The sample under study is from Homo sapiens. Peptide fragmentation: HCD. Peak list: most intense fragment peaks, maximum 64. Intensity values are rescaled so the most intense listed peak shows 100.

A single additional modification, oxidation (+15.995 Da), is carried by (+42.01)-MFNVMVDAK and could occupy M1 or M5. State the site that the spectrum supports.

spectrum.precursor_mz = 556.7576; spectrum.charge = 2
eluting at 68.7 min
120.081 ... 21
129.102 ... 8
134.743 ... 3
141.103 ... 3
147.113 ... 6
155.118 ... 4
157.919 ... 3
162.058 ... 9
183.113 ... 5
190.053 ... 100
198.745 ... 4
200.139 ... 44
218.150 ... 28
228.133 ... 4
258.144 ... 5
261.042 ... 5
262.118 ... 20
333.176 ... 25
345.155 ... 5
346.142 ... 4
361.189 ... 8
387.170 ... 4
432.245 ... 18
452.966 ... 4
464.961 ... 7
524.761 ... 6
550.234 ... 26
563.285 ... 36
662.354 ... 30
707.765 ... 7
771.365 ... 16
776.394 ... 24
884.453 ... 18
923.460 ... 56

The observation of b1+ at 190.053, y5+ at 563.285 and y8+ at 923.460 is consistent with M1 and inconsistent with M5. The residue carrying it is M1: (+42.01)-M(+15.99)FNVMVDAK.

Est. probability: 0.99
Fragment annotation:
mz,ion
120.081,Imm-F
129.102,y1-H2O+
147.113,y1+
162.058,a1+
190.053,b1+
200.139,y2-H2O+
218.150,y2+
262.118,int FN
333.176,y3+
346.142,int MVD
361.189,int FNV
432.245,y4+
524.761,precursor-CH4SO++
550.234,b4+
563.285,y5+
662.354,y6+
776.394,y7+
923.460,y8+